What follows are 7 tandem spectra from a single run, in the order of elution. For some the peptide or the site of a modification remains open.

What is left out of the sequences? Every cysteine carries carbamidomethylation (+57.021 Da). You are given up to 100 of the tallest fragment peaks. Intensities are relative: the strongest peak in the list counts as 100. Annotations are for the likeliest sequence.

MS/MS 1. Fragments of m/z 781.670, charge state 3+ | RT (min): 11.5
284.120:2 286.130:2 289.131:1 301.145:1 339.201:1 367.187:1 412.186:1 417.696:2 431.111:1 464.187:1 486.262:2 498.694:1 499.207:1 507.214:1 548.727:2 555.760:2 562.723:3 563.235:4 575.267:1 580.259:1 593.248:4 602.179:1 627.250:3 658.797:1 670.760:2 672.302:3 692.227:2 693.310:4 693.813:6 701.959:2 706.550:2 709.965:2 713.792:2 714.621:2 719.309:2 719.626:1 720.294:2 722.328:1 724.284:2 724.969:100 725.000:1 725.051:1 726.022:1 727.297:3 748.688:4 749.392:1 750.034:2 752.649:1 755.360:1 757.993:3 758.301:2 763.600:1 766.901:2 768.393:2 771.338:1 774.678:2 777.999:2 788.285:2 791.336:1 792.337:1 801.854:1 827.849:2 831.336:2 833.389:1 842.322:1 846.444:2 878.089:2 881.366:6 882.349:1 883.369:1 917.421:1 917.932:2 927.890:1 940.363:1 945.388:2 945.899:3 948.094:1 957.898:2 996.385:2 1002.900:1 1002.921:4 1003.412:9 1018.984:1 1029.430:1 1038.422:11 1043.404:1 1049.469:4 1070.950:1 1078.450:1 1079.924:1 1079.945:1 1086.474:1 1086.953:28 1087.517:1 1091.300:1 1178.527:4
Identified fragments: {"720.294": "y(5)", "833.389": "y(6)", "1049.469": "y(8)", "693.310": "y(11) 2+", "881.366": "y(14) 2+", "945.388": "y(15) 2+", "1002.900": "y(16) 2+", "1038.422": "y(17) 2+", "1086.953": "y(18) 2+", "724.969": "y(18) 3+", "757.993": "y(19) 3+", "339.201": "b(4)", "1029.430": "b(10)", "580.259": "y(9)-H2O 2+", "792.337": "y(13)-H2O 2+", "1078.450": "y(18)-NH3 2+", "940.363": "b(9)-H2O", "693.813": "y(11) 2+ isotope"}
Possible peptides: {"AVPADQCSEAHQESIQCQER": "good, 90%"}
From protein: Hemogen (Hemgn, Q9ERZ0)
Precursor neutral mass: 2341.988 Da

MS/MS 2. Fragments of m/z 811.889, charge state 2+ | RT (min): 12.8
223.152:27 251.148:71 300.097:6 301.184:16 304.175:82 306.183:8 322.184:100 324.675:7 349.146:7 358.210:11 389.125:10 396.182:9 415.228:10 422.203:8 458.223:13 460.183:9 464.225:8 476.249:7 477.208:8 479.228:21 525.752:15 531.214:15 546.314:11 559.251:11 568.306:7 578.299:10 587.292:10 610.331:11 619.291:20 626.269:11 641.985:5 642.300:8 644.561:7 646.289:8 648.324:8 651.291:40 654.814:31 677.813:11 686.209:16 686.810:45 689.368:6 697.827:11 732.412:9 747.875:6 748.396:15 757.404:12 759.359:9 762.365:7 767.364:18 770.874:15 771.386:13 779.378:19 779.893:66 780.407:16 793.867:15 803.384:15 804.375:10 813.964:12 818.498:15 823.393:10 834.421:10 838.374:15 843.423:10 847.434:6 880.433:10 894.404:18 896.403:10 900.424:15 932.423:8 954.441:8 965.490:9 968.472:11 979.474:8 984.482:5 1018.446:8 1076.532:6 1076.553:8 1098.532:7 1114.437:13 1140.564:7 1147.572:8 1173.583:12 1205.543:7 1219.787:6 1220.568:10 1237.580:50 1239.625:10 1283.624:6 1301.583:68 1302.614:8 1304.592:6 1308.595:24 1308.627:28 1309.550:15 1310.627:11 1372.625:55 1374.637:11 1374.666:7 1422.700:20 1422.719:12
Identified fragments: {"422.203": "y(4)", "479.228": "y(5)", "642.300": "y(6)", "1301.583": "y(13)", "651.291": "y(13) 2+", "1372.625": "y(14)", "686.810": "y(14) 2+", "251.148": "b(2)", "322.184": "b(3)", "880.433": "b(9)", "301.184": "y(3)-CH4SO", "358.210": "y(4)-CH4SO", "415.228": "y(5)-CH4SO", "1237.580": "y(13)-CH4SO", "619.291": "y(13)-CH4SO 2+", "1308.627": "y(14)-CH4SO", "654.814": "y(14)-CH4SO 2+", "677.813": "y(14)-H2O 2+", "304.175": "b(3)-H2O", "223.152": "a(2)", "803.384": "precursor-NH3 2+", "460.183": "internal PGGTM[Oxidation]", "559.251": "internal PGGTM[Oxidation]V"}
Possible peptides: {"HLAPGGTM[Oxidation]VTYGGM[Oxidation]AK": "good, 90%"}
From protein: Enoyl-[acyl-carrier-protein] reductase, mitochondrial (Mecr, Q9DCS3)
Precursor neutral mass: 1621.763 Da

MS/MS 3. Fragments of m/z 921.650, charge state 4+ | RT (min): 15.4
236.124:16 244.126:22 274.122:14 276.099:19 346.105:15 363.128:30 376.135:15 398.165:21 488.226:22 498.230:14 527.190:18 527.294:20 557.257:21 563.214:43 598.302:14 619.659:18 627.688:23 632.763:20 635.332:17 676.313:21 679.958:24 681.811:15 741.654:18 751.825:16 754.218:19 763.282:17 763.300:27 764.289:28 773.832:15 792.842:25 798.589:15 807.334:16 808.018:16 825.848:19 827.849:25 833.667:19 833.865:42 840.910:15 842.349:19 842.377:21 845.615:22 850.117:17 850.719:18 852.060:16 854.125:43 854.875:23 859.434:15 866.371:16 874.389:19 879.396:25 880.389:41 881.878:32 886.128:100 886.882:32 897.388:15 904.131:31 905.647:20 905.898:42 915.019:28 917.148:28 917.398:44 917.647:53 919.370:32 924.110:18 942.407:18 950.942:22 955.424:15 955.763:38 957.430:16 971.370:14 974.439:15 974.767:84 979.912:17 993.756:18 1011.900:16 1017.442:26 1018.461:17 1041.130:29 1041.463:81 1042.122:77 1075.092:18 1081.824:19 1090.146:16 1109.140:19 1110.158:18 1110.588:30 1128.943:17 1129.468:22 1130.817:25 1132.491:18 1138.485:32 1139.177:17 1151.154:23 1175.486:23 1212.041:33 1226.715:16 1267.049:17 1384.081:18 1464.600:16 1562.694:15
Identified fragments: {"842.377": "y(17) 2+", "741.654": "y(21) 3+", "879.396": "y(25) 3+", "955.424": "y(27) 3+", "974.439": "y(28) 3+", "1017.442": "y(29) 3+", "1041.130": "y(30) 3+", "1090.146": "y(31) 3+", "1109.140": "y(32) 3+", "886.128": "y(34) 4+", "563.214": "b(6)", "763.300": "b(8)", "919.370": "b(10)", "833.865": "y(17)-NH3 2+", "398.165": "b(5)-H2O", "244.126": "a(3)", "905.647": "precursor-CH4SO 4+", "917.148": "precursor-H2O 4+", "917.398": "precursor-NH3 4+", "905.898": "precursor-CH4SO 4+ isotope", "917.647": "precursor-NH3 4+ isotope", "955.763": "y(27) 3+ isotope", "1041.463": "y(30) 3+ isotope"}
Possible peptides: {"AAESGM[Oxidation]AEGVESQPTWHSEPGGNAGTEGQHVTEDSK": "good, 90%"}
From protein: Apolipoprotein B receptor (Apobr, Q8VBT6)
Precursor neutral mass: 3682.571 Da

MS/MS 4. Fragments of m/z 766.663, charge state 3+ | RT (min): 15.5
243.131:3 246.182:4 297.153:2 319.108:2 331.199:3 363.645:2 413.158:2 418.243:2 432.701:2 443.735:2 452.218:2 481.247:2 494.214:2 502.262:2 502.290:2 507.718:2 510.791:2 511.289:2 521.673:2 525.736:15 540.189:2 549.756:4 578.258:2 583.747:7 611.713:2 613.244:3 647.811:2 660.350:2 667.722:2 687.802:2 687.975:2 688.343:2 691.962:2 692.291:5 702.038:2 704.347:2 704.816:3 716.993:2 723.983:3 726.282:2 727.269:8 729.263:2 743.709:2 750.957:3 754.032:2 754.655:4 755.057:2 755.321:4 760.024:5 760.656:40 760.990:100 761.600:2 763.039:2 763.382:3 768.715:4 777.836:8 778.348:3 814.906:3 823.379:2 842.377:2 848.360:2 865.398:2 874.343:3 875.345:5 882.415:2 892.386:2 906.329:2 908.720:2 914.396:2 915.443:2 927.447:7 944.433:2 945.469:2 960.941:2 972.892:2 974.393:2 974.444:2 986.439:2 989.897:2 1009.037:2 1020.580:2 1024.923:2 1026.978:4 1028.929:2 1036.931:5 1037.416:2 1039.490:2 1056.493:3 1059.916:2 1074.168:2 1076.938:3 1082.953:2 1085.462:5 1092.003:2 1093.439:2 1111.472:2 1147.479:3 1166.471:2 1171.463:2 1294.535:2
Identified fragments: {"432.701": "y(7) 2+", "525.736": "y(9) 2+", "1294.535": "y(11)", "777.836": "y(13) 2+", "972.892": "y(16) 2+", "1036.931": "y(17) 2+", "1085.462": "y(18) 2+", "1147.479": "y(10)-H2O", "1076.938": "y(18)-NH3 2+", "452.218": "b(4)-NH3", "726.282": "b(6)-H2O", "727.269": "b(6)-NH3", "363.645": "b(6)-H2O 2+", "874.343": "b(7)-NH3", "986.439": "b(8)-H2O", "494.214": "b(8)-NH3 2+", "760.656": "precursor-H2O 3+", "760.990": "precursor-NH3 3+", "319.108": "internal CTG"}
Possible peptides: {"QPKDCDFLEDGEERNCTGK": "good, 90%"}
From protein: Neutrophilic granule protein (Ngp, O08692)
Precursor neutral mass: 2296.967 Da

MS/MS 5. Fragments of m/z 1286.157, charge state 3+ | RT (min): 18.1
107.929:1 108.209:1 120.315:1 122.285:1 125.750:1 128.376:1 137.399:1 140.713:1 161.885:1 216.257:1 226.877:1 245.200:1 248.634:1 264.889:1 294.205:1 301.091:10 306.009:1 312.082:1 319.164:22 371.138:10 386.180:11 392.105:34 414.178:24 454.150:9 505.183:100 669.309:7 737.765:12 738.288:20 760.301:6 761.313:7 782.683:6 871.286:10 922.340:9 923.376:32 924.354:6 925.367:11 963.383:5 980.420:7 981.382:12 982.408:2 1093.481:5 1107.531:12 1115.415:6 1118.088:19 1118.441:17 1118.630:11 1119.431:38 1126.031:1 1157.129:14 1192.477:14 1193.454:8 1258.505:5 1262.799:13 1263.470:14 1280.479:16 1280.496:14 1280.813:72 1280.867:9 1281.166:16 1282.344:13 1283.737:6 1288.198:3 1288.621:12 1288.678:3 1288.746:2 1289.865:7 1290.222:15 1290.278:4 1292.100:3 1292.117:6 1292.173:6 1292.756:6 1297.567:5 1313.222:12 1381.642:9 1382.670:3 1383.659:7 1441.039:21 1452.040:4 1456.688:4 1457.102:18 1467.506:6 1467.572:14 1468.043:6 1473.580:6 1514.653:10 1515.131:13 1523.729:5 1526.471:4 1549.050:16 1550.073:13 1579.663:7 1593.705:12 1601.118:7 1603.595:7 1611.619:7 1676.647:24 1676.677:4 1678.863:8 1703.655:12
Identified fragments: {"738.288": "y(7)", "1467.572": "y(27) 2+", "1549.050": "y(28) 2+", "1676.647": "y(31) 2+", "392.105": "b(3)", "505.183": "b(4)", "760.301": "b(7)", "923.376": "b(8)", "1192.477": "b(11)", "1611.619": "y(15)-H2O", "1115.415": "y(21)-H2O 2+", "1441.039": "b(26)-H2O 2+", "1703.655": "b(31)-NH3 2+", "1280.479": "precursor-NH3 3+", "1280.813": "precursor-NH3 3+ isotope"}
Possible peptides: {"ACCLPGTYGPDCQECQGGSERPCSGNGYCSGDGSR": "tentative, 60%"}
Precursor neutral mass: 3855.449 Da

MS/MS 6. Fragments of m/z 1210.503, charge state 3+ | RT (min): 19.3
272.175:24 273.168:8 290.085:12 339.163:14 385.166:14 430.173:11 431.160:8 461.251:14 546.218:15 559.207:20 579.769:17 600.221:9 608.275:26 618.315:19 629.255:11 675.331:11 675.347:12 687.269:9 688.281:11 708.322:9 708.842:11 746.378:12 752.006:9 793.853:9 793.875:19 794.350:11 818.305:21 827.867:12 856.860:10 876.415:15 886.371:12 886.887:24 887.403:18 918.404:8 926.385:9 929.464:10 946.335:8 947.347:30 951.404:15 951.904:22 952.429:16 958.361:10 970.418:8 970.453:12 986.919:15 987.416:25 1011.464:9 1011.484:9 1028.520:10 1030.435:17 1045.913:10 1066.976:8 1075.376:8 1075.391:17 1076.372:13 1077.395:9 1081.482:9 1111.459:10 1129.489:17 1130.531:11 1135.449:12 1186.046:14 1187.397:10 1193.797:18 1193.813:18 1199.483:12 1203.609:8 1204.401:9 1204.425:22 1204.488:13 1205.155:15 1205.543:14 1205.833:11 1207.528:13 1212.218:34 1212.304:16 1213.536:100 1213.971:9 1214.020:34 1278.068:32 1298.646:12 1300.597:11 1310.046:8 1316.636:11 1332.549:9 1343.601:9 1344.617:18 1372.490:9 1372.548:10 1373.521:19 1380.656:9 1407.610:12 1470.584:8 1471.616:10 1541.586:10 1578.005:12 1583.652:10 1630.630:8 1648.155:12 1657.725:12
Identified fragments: {"272.175": "y(2)", "618.315": "y(6)", "675.347": "y(7)", "746.378": "y(8)", "579.769": "y(12) 2+", "608.275": "y(13) 2+", "1344.617": "y(14)", "708.322": "y(15) 2+", "793.853": "y(17) 2+", "886.887": "y(19) 2+", "951.404": "y(20) 2+", "986.919": "y(21) 2+", "1030.435": "y(22) 2+", "1129.489": "y(24) 2+", "1213.536": "y(26) 2+", "1278.068": "y(27) 2+", "1471.616": "y(30) 2+", "430.173": "b(3)", "559.207": "b(4)", "946.335": "b(7)", "1075.391": "b(8)", "1204.425": "b(9)", "1187.397": "b(9)-NH3", "1204.488": "precursor-H2O 3+", "794.350": "y(17) 2+ isotope", "951.904": "y(20) 2+ isotope", "987.416": "y(21) 2+ isotope"}
Possible peptides: {"WENEEEEEEPAPTSAEGEGNAEGPDAEAGSASTPR": "firm, 99%"}
From protein: Voltage-gated hydrogen channel 1 (Hvcn1, Q3U2S8)
Precursor neutral mass: 3628.487 Da

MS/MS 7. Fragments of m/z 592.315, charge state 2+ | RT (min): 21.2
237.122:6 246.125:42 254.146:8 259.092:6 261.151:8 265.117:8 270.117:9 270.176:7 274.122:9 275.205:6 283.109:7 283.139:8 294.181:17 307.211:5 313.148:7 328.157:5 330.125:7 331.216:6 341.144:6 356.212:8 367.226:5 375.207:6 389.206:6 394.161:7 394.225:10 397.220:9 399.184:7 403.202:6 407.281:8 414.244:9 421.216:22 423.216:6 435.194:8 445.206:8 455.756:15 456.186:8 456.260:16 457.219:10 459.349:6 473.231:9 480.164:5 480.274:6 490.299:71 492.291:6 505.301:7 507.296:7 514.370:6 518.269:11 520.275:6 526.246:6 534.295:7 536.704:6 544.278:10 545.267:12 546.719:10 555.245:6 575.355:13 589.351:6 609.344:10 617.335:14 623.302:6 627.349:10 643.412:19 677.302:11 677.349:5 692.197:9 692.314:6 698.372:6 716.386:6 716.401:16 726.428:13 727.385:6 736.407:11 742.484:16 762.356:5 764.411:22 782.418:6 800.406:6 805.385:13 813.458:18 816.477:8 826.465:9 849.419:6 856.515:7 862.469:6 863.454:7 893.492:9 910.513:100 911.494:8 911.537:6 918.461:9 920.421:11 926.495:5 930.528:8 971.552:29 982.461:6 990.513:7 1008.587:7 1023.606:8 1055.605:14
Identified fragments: {"294.181": "y(2)", "490.299": "y(4)", "726.428": "y(6)", "813.458": "y(7)", "910.513": "y(8)", "455.756": "y(8) 2+", "1023.606": "y(9)", "274.122": "b(2)", "893.492": "y(8)-NH3", "246.125": "a(2)", "421.216": "internal PSVH", "518.269": "internal PSVHP", "617.335": "internal PSVHPV", "456.260": "y(8) 2+ isotope"}
Possible peptides: {"CLPSVHPVFK": "firm, 99%"}
From protein: Polyunsaturated fatty acid lipoxygenase ALOX15 (Alox15, P39654)
Precursor neutral mass: 1182.615 Da

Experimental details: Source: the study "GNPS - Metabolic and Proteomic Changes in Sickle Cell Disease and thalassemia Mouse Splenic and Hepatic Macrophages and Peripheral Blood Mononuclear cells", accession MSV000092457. organism=Mus musculus. Recorded for this sample: material: spleen macrophages; health: beta-thalassemia; genotype: Hbbth3/+ (heterozygous beta1/beta2 globin deletion). Proteolysis: trypsin. Which instrument? timsTOF Pro 2.